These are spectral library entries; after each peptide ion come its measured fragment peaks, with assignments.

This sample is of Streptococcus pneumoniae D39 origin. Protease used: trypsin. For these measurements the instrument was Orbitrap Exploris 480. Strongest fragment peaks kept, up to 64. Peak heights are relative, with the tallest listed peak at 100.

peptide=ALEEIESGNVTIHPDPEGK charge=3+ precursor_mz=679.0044
* 157.134,100 a2
* 175.119,8
* 185.129,78 b2
* 186.126,7 y2-H2O
* 204.134,34 y2
* 210.025,9
* 215.140,21 int. TI
* 225.124,9 int. LE-H2O
* 227.403,10
* 241.083,13 int. EE-H2O
* 243.133,27 int. LE
* 259.093,31 int. EE
* 314.171,21 b3
* 354.168,15 int. LEE-H2O
* 372.178,18 int. LEE
* 415.222,7 a4
* 425.201,7 b4-H2O
* 430.230,79 y4
* 443.213,25 b4
* 485.282,8
* 545.255,7 y5
* 547.281,9
* 547.791,14
* 564.786,8
* 624.743,15
* 632.325,18 y12^2+
* 642.309,65 y6
* 642.723,8
* 643.718,8
* 651.395,20
* 660.728,11
* 661.680,23
* 674.346,7
* 675.839,34 y13^2+
* 690.380,7
* 731.354,15 y14-H2O^2+
* 740.357,30 y14^2+
* 741.372,8
* 761.368,14 y7-H2O
* 776.403,12
* 779.365,47 y7
* 789.385,14
* 796.898,7 y15^2+
* 797.399,15
* 836.434,7
* 838.407,11
* 847.439,11
* 860.428,14
* 892.456,12 y8
* 893.478,7
* 917.443,14 y17-NH3^2+
* 921.444,13
* 925.964,8
* 961.478,23
* 965.475,11
* 993.501,53 y9
* 1050.478,13
* 1092.576,8 y10
* 1093.565,8
* 1155.500,8
* 1263.647,11 y12
* 1264.614,8
* 1350.668,21 y13
* 1479.725,9 y14
Certainty: high, 99%

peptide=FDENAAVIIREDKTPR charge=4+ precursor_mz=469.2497
* 173.129,16
* 175.119,15 y1
* 185.162,9
* 227.395,25
* 233.167,11
* 235.108,12 a2
* 245.078,11 int. DE
* 262.151,10
* 263.104,12 b2
* 272.175,13 y2
* 306.867,12
* 327.371,10
* 372.875,16
* 376.557,10 y9^3+
* 390.879,38
* 416.677,13
* 416.860,54
* 430.161,13 int. DENA
* 432.821,16
* 434.873,39
* 445.816,12
* 448.891,14
* 450.818,13
* 451.331,13
* 451.818,50
* 465.840,11
* 474.905,11
* 486.841,15
* 487.828,17
* 499.286,10
* 501.314,21 y4
* 507.792,31 y8^2+
* 560.210,11
* 564.332,100 y9^2+
* 577.227,20 b5
* 613.867,88 y10^2+
* 649.386,38 y11^2+
* 684.902,31 y12^2+
* 733.923,16
* 741.926,21 y13^2+
* 992.600,11
Certainty: high, 99%